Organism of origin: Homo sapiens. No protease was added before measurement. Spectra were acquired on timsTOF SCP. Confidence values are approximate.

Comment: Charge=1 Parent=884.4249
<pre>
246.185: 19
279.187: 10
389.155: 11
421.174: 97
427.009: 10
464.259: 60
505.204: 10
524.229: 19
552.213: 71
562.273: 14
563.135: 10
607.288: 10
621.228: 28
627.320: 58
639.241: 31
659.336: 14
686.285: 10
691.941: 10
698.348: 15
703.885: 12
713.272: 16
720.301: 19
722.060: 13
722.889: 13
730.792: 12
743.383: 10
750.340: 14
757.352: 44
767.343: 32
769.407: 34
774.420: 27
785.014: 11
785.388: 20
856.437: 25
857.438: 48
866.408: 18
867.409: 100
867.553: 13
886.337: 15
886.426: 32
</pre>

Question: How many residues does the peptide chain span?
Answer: 8 residues.

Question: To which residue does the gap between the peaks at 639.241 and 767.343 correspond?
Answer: Delta = 128.102; match: lysine (K) (residue mass 128.095).

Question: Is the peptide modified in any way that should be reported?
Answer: No, there is none to report.

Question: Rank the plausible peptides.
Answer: DAAYMSKV, probability 99%

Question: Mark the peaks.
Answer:
* 246.185 = y2
* 464.259 = y4
* 627.320 = y5
* 698.348 = y6
* 769.407 = y7
* 421.174 = b4
* 552.213 = b5
* 639.241 = b6
* 767.343 = b7
* 621.228 = b6-18
* 750.340 = b7-17
* 866.408 = precursor-18
* 867.409 = precursor-17

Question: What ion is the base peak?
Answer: The annotation at m/z 867.409 is precursor-17, which stands for the whole peptide after loss of ammonia.

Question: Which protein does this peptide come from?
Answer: Keratin, type II cytoskeletal 7 (KRT7, P08729), residues 202 to 209.

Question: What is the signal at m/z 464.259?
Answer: m/z 464.259 is y4: the last 4 residues (MSKV), charge 1+.